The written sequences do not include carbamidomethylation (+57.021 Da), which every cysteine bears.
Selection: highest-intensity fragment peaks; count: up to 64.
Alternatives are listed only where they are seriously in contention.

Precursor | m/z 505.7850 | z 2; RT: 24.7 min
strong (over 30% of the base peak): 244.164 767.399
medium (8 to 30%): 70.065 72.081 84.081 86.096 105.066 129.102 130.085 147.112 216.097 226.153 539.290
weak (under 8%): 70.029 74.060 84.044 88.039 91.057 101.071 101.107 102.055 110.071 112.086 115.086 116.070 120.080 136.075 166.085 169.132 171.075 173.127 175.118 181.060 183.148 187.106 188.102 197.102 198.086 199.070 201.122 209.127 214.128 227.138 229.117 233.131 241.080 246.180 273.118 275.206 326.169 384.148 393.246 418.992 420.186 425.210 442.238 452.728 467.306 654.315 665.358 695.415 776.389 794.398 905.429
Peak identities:
y1 +K: 147.112
y2 +P: 244.164
b2 +LD: 229.117
b4 +GR: 442.238
b5 +P: 539.290
b7 +ID: 767.399
y1-H2O: 129.102
y1-NH3: 130.085
y2-H2O: 226.153
y2-NH3: 227.138
b4-NH3: 425.210
a2: 201.122
int. GR: 214.128
int. PID: 326.169
imm P: 70.065
imm K-NH3: 84.081
imm L/I: 86.096
imm D: 88.039
imm K: 101.107
imm R-NH3: 112.086
Peptide call: LDGRPIDPK (95%)
Modified residues: none
Calculated monoisotopic mass: 1009.5556 Da
Mass error: -0.2 ppm
Matched intensity: 72%
From protein: Heterogeneous nuclear ribonucleoprotein A/B (HNRNPAB, A0A671VL58)
Position in protein: 133-141
Protein's organism: Sparus aurata

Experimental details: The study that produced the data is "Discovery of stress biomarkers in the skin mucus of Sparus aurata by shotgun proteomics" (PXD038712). Species: Sparus aurata. Experimental condition: material: skin mucus; treatment: repeated net-handling. Peptides were generated by digestion with trypsin. Measured on Q Exactive.